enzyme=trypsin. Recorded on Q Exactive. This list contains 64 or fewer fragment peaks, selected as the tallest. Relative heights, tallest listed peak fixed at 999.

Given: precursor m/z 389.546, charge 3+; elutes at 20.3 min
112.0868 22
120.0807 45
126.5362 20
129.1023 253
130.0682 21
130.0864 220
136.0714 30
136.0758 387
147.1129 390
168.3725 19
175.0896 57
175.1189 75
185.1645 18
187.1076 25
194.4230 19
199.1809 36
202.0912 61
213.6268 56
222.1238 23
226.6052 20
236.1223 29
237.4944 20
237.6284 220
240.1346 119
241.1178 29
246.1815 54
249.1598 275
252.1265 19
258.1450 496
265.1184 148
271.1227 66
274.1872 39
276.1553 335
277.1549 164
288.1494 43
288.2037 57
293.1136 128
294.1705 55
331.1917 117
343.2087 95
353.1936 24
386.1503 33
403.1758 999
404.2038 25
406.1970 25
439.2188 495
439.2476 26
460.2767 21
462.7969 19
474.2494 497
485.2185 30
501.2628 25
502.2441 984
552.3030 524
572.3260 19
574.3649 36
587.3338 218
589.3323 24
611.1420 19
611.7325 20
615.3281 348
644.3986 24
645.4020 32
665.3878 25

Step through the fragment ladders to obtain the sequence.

The precursor appears at m/z 389.546 with charge 3+; its neutral mass is 1165.616 Da.

Beginning at water plus a proton (19.018), read the y ions from the C-terminus:
y1 147.1129: +128.0951 = K
y2 276.1553: +129.0424 = E
y3 439.2188: +163.0635 = Y
y4 552.3030: +113.0842 = L/I
y5 665.3878: +113.0848 = L/I
MH+ exceeds the last y ion by 501.24, corresponding to a gap, left open

b series, N-terminal end first, starting from the mass of a proton (1.007):
b2 288.1494: +287.1421 = a gap that could be M + R, or T + W
b3 403.1758: +115.0264 = D
b4 502.2441: +99.0683 = V
b5 615.3281: +113.0840 = L/I

So far the sequence reads [287.1421 Da]DVLLYEK, with masses in place of the unread parts. L = Leu or Ile.

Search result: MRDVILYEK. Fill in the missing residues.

287.1421: MR, 287.142 by calculation
Whole peptide: calculated 1165.617 Da, measured 1165.616.

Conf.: near certain, 99%
Peak assignments:
  403.18 b3
  502.24 b4
  552.30 y4
  474.25 a4
  258.15 y2-H2O
  439.22 y3
  147.11 y1
  136.08 immonium Y
  615.33 b5
  276.16 y2
  249.16 internal LY-CO
  129.10 y1-H2O
  130.09 y1-NH3
  587.33 a5
  277.15 internal LY
  265.12 internal YE-CO
  293.11 internal YE
  271.12 b2-NH3
  202.09 b3^2+
  288.15 b2
  386.15 b3-NH3
  485.22 b4-NH3
  406.20 internal LYE
  665.39 y5
  112.09 immonium R-NH3
  130.07 y2-NH3^2+